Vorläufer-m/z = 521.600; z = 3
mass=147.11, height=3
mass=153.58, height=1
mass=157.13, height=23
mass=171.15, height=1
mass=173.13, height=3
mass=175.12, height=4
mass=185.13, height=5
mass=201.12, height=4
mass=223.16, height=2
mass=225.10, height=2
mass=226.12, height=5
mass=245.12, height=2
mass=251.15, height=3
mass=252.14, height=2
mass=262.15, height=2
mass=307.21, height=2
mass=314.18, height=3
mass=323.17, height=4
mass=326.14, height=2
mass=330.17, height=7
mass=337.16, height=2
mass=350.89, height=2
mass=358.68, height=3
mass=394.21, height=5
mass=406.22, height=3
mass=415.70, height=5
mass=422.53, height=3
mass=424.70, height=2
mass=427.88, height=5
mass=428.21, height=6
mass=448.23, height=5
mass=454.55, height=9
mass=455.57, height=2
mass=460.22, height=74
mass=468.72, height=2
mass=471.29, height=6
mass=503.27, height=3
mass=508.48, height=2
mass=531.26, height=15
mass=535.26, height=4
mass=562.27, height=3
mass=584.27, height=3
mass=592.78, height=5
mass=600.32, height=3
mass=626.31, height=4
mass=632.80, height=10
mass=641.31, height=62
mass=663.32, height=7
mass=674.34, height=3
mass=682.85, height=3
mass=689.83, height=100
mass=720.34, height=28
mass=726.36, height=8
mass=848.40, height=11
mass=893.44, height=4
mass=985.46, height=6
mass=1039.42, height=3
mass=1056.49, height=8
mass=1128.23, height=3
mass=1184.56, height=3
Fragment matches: a2 at 157.13, y1 at 175.12, b2 at 185.13, internal PQ at 226.12, y2-17 at 245.12, y2 at 262.15, internal PPQ at 323.17, internal PPQA at 394.21, y8-18(2+) at 415.70, y8(2+) at 424.70, y12(3+) at 427.88, y12(3+) 13C at 428.21, y3 at 448.23, y13(3+) at 460.22, internal PPQAH at 531.26, y4 at 535.26, internal PQAHQ at 562.27, y11(2+) at 592.78, y12-17(2+) at 632.80, y12(2+) at 641.31, y6 at 663.32, y13(2+) at 689.83, y7 at 720.34, y8 at 848.40, y9 at 985.46, y10 at 1056.49, y11 at 1184.56
Candidate: AIPPQAHQGGASWSR
Certainty: high
Lower-ranked matches: n/a
PTMs: none
Calculated mass: 1561.7750 Da
Matched intensity: 80%
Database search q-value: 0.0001
Order taken from the database: A1-I2, G10-A11

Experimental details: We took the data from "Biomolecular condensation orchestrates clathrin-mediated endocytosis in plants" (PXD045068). Derived from Arabidopsis thaliana. PSB-D Arabidopsis cell suspension cultures expressing AtEH1-linker-TurboID; biotinylated proteins streptavidin-enriched and digested; LC-MS/MS on Q Exactive; Mascot search; enrichment scored against unrelated-bait TurboID datasets. Sample conditions: strain: PSB-D; material: cell suspension culture. Protease used: trypsin. The mass spectrometer used for acquisition was Q Exactive.